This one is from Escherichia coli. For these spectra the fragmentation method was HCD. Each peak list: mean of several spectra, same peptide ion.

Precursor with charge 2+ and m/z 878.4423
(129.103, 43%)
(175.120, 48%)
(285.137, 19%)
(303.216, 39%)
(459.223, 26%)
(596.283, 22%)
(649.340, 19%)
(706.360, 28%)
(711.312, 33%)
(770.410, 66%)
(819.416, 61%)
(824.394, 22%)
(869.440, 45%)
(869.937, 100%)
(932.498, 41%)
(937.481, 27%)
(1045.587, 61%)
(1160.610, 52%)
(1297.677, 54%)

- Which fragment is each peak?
  175.120 -> y1 +R | 303.216 -> y2 +K | 819.416 -> y6 | 932.498 -> y7 +L | 1045.587 -> y8 +L | 1160.610 -> y9 +D | 1297.677 -> y10 +H | 649.340 -> y10++ | 706.360 -> y11++ +N | 770.410 -> y12++ +K | 459.223 -> b4 | 596.283 -> b5 +H | 711.312 -> b6 +D | 824.394 -> b7 +L | 937.481 -> b8 +L | 869.440 -> parent-H2O++ | 869.937 -> parent-NH3++

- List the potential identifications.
  1. TDKNHDLLSWNEKR [firm]

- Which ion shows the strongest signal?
  For m/z 869.937, the assignment is parent-NH3++: the whole peptide after loss of ammonia.

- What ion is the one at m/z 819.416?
  At m/z 819.416: y6, corresponding to the last 6 residues (SWNEKR), charge 1+.